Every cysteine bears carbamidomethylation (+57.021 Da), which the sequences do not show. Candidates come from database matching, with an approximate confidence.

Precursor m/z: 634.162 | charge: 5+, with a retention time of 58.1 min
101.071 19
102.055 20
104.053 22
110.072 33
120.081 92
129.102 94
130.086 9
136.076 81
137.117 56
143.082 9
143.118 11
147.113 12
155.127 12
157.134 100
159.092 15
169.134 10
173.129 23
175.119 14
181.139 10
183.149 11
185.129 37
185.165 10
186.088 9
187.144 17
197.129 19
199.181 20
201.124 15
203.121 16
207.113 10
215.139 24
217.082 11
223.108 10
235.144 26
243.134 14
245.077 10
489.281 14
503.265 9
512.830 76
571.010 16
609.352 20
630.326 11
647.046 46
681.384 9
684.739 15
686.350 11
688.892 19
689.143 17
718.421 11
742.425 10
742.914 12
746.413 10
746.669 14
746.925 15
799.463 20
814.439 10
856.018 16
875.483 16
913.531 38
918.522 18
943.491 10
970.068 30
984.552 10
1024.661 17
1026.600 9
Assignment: AIMVKGVDEATIIDILTKRNNAQRQQIK - 0.90
Modified residues: none | Elemental formula: C136H240N42O42S | Matched intensity: 41% | Bonds covered: 12 of 27 | Taxon: Homo sapiens
Peak identities:
147.11 y1
742.91 y12^2
799.46 y13^2
856.02 y14^2
571.01 y14^3
913.53 y15^2
609.35 y15^3
970.07 y16^2
647.05 y16^3
1026.60 y17^2
684.74 y17^3
718.42 y18^3
875.48 y23^3
185.13 b2
814.44 b8
943.49 b9
129.10 y1-H2O
130.09 y1-NH3
157.13 a2
101.07 imm. Q
102.06 imm. E
104.05 imm. M

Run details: The sample originates from Homo sapiens. Sample details: material: cell lysate; method: SILAC, Q Exactive; silac pair: MCF-10A vs MCF-7. Digestion protease: trypsin. Peptides were fragmented with HCD.